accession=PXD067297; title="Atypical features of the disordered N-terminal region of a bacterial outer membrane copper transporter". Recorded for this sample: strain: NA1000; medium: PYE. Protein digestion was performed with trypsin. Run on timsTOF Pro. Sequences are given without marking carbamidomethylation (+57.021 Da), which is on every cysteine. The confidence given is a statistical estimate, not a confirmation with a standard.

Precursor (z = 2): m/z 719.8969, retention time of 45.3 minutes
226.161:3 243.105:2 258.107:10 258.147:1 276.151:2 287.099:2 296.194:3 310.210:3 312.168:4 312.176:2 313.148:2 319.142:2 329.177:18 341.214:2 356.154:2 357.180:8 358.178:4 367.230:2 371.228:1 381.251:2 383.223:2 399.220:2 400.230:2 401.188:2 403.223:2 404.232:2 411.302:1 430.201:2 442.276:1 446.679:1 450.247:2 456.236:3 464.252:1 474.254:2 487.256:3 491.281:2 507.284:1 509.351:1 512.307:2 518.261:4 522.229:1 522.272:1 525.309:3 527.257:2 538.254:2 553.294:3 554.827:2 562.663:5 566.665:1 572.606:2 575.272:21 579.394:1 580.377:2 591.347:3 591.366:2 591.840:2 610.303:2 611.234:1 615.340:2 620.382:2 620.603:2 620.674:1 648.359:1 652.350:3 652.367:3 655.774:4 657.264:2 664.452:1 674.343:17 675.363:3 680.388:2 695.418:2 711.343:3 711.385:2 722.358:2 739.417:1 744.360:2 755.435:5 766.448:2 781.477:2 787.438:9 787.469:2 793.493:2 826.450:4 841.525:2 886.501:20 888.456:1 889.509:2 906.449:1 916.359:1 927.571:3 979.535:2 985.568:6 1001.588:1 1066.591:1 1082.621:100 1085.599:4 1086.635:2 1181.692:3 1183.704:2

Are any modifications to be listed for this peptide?
No reportable modification.

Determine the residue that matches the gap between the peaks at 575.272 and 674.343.
The interval measures 99.071 and matches valine (V), residue mass 99.068.

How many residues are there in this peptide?
Peptide length = 14 residues.

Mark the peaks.
y3 = 403.223, y4 = 518.261, y5 = 575.272, y6 = 674.343, y7 = 787.438, y8 = 886.501, y9 = 985.568, y10 = 1082.621, y11 = 1181.692, y11^2 = 591.347, b3 = 258.107, b4 = 357.180, b6 = 553.294, b7 = 652.367, y13-H2O^2 = 675.363, prec-NH3^2 = 711.385

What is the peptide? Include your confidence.
AADVPVVLVGDIDR
Conf.: 99%

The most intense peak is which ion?
m/z 1082.621 = y10; the last 10 residues (PVVLVGDIDR), charge 1+.

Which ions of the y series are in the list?
y3, y4, y5, y6, y7, y8, y9, y10 and y11.

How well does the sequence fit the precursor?
By calculation the m/z is 719.8986, which means an error of -2.4 ppm.

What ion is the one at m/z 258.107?
The peak at m/z 258.107 is b3: the first 3 residues (AAD), charge 1+.